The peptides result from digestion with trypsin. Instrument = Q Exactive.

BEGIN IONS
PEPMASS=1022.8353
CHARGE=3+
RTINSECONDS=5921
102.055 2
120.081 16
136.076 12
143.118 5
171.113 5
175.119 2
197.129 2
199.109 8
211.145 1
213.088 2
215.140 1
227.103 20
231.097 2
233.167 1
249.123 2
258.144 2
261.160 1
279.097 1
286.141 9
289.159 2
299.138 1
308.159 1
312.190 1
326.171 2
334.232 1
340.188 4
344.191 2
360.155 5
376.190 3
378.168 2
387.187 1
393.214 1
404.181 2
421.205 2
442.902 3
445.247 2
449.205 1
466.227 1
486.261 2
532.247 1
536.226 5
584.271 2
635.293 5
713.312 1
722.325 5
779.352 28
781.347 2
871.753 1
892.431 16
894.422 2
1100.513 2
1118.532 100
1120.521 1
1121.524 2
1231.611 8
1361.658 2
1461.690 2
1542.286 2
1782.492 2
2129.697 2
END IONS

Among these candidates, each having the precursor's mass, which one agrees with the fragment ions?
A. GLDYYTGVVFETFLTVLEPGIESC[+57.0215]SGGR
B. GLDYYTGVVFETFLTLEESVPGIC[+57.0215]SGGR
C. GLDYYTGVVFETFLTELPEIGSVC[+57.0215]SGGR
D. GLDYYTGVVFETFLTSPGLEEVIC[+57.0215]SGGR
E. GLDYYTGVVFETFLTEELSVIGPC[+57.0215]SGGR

Candidate C: GLDYYTGVVFETFLTELPEIGSVC[+57.0215]SGGR. Counting the matched b and y ions gives 9 for A, 10 for B, 15 for C, 9 for D and 10 for E.

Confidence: secure
Explained peaks: 1118.532 -> y11, 779.352 -> y8, 227.103 -> int. PE, 120.081 -> Imm-F, 892.431 -> y9, 136.076 -> Imm-Y, 286.141 -> b3, 199.109 -> int. PE-CO, 1231.611 -> y12, 722.325 -> y7, 171.113 -> b2, 143.118 -> a2, 635.293 -> y6, 360.155 -> int. FET-H2O, 536.226 -> y5, 340.188 -> int. ELP, 376.190 -> y4, 1461.690 -> y14, 197.129 -> int. LT-H2O, 175.119 -> y1, 102.055 -> Imm-E, 231.097 -> int. ET, 249.123 -> int. TF, 258.144 -> a3, 289.159 -> y3, 421.205 -> a4, 1100.513 -> y11-H2O, 213.088 -> int. ET-H2O, 378.168 -> int. FET, 713.312 -> b6, 211.145 -> int. LP, 449.205 -> b4, 261.160 -> int. FL, 233.167 -> int. FL-CO, 387.187 -> int. EIGS, 215.140 -> int. LT, 279.097 -> int. DY